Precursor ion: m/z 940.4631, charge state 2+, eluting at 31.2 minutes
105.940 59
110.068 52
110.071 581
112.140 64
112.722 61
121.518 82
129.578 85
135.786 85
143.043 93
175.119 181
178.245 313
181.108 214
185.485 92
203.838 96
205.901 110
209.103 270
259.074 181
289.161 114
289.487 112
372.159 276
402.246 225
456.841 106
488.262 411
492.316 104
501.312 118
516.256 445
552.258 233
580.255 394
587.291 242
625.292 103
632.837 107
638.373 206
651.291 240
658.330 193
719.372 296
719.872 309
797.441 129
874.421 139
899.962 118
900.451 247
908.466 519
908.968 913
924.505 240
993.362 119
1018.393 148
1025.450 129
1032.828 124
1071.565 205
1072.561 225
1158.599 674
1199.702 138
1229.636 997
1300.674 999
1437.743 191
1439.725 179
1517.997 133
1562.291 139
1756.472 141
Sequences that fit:
1) [Gln->pyro-Glu]-QM[Oxidation]LAHAASFQGTHVINR, probability 99%
Calculated monoisotopic mass: 1878.9159 Da
Error: -2.3 ppm
Order not shown by the fragments: Q1-M2, Q10-T12
Assignments: y12 1300.67, y11 1229.64, prec-CH4SO++ 13C 908.97, y10 1158.60, imm. H 110.07, prec-CH4SO++ 908.47, b5-CH4SO 516.26, b5 580.26, y13++ 13C 719.87, y13++ 719.37, b3 372.16, internal AH 209.10, b6-CH4SO 587.29, b6 651.29, y8 924.51, a5 552.26, y3 402.25, y9 13C 1072.56, internal AH-CO 181.11, y5 638.37, y9 1071.57, b7-CH4SO 658.33, y13 1437.74, b2 259.07, y1 175.12, y4 501.31, y2 289.16

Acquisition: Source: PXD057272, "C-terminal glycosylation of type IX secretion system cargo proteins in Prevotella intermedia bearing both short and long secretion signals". The sample was prepared from Prevotella intermedia ATCC 25611 = DSM 20706. The sample: strain: ATCC 25611; medium: brain-heart infusion and tryptic soy broth with hemin, vitamin K and cysteine; time: 24 h growth. For digestion, trypsin was used. The mass spectrometer used for acquisition was Orbitrap Fusion Lumos.